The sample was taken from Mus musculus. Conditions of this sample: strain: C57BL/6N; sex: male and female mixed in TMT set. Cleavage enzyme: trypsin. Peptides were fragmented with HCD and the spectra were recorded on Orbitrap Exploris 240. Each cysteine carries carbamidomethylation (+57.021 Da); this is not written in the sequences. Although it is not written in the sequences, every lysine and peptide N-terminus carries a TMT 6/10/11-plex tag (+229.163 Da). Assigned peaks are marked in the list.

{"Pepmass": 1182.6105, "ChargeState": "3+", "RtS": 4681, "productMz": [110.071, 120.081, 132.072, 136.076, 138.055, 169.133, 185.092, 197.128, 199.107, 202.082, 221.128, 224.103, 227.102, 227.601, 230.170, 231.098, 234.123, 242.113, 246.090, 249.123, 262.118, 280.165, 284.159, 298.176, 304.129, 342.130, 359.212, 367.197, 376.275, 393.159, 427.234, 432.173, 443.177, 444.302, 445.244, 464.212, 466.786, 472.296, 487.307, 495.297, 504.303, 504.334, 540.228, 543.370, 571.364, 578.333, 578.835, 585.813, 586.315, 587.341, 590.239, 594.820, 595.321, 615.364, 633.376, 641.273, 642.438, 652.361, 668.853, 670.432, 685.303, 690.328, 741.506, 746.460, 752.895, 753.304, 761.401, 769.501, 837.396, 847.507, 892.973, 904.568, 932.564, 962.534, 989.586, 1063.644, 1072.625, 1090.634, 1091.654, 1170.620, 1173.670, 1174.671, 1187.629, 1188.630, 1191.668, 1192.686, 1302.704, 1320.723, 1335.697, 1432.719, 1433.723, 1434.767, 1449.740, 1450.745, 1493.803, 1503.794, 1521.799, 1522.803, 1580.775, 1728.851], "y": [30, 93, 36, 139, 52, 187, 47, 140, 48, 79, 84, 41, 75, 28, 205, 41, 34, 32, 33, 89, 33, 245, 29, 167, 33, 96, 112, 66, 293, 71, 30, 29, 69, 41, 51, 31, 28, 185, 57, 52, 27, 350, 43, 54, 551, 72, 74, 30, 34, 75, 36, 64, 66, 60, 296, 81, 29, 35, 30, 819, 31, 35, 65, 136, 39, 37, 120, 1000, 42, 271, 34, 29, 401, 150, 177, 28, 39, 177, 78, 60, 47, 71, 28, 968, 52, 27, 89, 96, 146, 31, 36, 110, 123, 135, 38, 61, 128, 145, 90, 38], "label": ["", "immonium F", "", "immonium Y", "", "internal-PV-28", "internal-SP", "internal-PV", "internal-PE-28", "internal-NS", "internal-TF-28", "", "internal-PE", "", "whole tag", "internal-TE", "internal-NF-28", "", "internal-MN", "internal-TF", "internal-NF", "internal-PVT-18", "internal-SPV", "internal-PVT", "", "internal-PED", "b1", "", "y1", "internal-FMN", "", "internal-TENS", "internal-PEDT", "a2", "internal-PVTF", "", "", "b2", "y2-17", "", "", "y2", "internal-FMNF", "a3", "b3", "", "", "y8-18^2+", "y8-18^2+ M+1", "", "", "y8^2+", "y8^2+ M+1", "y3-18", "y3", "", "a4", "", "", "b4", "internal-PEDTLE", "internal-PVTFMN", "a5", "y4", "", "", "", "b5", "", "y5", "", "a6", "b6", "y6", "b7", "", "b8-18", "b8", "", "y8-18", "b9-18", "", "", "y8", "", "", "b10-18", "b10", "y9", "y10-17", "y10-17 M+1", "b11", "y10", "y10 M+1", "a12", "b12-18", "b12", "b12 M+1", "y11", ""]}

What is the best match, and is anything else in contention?
ELVVVYGTTENSPVTFMNFPEDTLEQK
Probability correct: 99%

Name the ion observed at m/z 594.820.
What appears at m/z 594.820 is y8^2+, namely the last 8 residues (PEDTLEQK), charge 2+.

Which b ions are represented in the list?
b1, b2, b3, b4, b5, b6, b7, b8, b10, b11 and b12.

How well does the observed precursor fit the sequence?
From the calculated m/z, 1182.6090, an error of +1.2 ppm follows.